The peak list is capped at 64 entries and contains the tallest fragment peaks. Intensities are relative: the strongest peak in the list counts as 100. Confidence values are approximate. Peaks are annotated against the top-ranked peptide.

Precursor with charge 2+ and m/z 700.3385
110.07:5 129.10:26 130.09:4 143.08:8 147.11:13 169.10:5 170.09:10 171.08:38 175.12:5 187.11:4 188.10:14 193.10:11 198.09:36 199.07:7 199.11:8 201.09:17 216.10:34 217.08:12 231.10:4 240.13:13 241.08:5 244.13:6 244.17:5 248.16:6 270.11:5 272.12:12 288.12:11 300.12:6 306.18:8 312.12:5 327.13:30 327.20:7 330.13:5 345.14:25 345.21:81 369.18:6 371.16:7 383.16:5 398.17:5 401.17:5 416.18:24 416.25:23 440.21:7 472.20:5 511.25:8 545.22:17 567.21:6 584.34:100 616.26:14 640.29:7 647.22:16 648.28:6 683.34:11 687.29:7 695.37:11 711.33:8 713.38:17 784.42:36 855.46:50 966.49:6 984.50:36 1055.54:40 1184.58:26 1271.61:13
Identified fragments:
y1-H2O 129.10
y1-NH3 130.09
internal-AA 143.08
y1 147.11
internal-PA 169.10
a2 188.10
b2-H2O 198.09
internal-SE-H2O 199.07
internal-PT 199.11
internal-EA 201.09
b2 216.10
internal-SE 217.08
internal-PAA 240.13
y2 248.16
internal-SEA-H2O 270.11
internal-AEA 272.12
internal-SEA 288.12
internal-EAE-H2O 312.12
b3-H2O 327.13
y3-H2O 327.20
internal-EAE 330.13
b3 345.14
y3 345.21
internal-AAEP 369.18
b4-H2O 398.17
internal-EAEA 401.17
b4 416.18
y4 416.25
b5 545.22
y6 584.34
b6 616.26
b7 687.29
y7-H2O 695.37
y7 713.38
y8 784.42
y9 855.46
y10-H2O 966.49
y10 984.50
y11 1055.54
y12 1184.58
y13 1271.61
Top candidate: (+57.02)-ASEAEAAEPAAPTK (strong)
Elemental formula: C58H94N16O24
Monoisotopic mass: 1398.6627 Da
Mass error: -0.2 ppm
Bond coverage: 12 of 13
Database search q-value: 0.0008
Protein: Brain acid soluble protein 1 (BASP1, P80724)
Protein positions: 125-138
Precursor neutral mass: 1398.662 Da
Residues whose order the peaks leave open: P9-A10

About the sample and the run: Taxon: Bos taurus. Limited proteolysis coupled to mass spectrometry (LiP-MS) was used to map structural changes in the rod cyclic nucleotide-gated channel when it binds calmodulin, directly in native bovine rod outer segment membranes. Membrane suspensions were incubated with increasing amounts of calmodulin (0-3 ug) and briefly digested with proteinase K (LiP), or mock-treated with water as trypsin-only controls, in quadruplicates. Rod outer segments in LiP buffer, calmodulin titration, 5 min proteinase K or water, boiled, deoxycholate, TCEP/iodoacetamide, trypsin/Lys-C, C18 cleanup; Easy-nLC 1200 C18 120 min gradient, Orbitrap Exploris 480, 41-window DIA; pooled DDA for library. Recorded for this sample: material: rod outer segment membranes. Digestion enzyme: trypsin. Setup: Orbitrap Exploris 480, HCD.